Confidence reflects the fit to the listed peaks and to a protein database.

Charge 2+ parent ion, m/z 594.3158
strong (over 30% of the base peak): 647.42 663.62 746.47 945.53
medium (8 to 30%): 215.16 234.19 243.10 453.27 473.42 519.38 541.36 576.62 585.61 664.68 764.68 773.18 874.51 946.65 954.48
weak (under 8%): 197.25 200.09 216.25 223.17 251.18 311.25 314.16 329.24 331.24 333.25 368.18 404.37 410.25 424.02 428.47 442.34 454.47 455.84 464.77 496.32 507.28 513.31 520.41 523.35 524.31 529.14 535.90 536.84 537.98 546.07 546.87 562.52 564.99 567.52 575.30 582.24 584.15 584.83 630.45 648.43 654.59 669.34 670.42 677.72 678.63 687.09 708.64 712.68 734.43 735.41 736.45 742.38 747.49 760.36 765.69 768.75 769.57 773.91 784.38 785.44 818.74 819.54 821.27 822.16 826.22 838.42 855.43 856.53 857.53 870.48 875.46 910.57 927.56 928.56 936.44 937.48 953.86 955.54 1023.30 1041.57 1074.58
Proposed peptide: IEAQVQDAVSK
Probability correct: 0.99
Not ruled out: none
Modifications: none; Formula: C50H86N14O19; Calculated monoisotopic mass: 1186.6194 Da; Cleavages seen: 10 of 10; Observed mass: 1186.617 Da; Peptide ends: one end was not made by the enzyme; Order not fixed by the main ion series: none
Interpreted peaks:
a2: 215.16
y2: 234.19
b2: 243.10
b3: 314.16
y3: 333.25
y4: 404.37
b4: 442.34
y9++: 473.42
a5: 513.31
y5: 519.38
y5 isotope: 520.41
b5-NH3: 524.31
b5: 541.36
precursor-H2O++: 585.61
y6-NH3: 630.45
y6: 647.42
y6 isotope: 648.43
b6: 669.34
b6 isotope: 670.42
y7: 746.47
y7 isotope: 747.49
b7: 784.38
b7 isotope: 785.44
b8: 855.43
y8-NH3: 857.53
y8: 874.51
y8 isotope: 875.46
y9-NH3: 928.56
b9-NH3: 937.48
y9: 945.53
y9 isotope: 946.65
b9: 954.48
b9 isotope: 955.54
b10: 1041.57
y10: 1074.58

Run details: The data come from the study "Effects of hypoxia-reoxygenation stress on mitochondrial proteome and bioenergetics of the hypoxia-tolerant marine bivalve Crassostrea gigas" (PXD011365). This sample is of Magallana gigas origin. Sample details: material: gill mitochondria. For digestion, trypsin was used. How were the ions fragmented? By CID. Expect fragment mass errors of up to 0.5 m/z.